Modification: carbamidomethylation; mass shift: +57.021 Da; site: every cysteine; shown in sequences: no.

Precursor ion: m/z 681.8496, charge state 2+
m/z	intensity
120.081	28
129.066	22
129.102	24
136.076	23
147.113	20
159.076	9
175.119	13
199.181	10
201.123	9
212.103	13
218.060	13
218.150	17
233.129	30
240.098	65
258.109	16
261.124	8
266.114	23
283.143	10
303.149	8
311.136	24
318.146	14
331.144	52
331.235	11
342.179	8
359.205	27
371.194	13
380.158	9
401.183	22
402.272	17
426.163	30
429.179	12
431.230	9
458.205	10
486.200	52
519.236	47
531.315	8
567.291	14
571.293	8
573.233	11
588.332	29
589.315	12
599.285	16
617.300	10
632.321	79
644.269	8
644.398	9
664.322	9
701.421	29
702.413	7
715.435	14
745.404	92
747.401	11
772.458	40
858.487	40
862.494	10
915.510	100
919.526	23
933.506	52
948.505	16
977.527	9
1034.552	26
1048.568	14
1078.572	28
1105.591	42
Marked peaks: no assignments
Best candidate: unassigned

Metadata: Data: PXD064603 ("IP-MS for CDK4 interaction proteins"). The sample was prepared from Homo sapiens. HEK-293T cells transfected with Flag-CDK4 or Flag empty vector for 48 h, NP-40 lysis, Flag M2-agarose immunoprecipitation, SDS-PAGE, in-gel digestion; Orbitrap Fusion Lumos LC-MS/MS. Recorded for this sample: strain: HEK-293T; material: cells; genotype: Flag empty vector; treatment: anti-Flag immunoprecipitation; time: 48 h after transfection; extract: Flag M2-agarose pull-down, SDS-PAGE. Enzyme: trypsin. These are HCD spectra acquired on Orbitrap Fusion Lumos.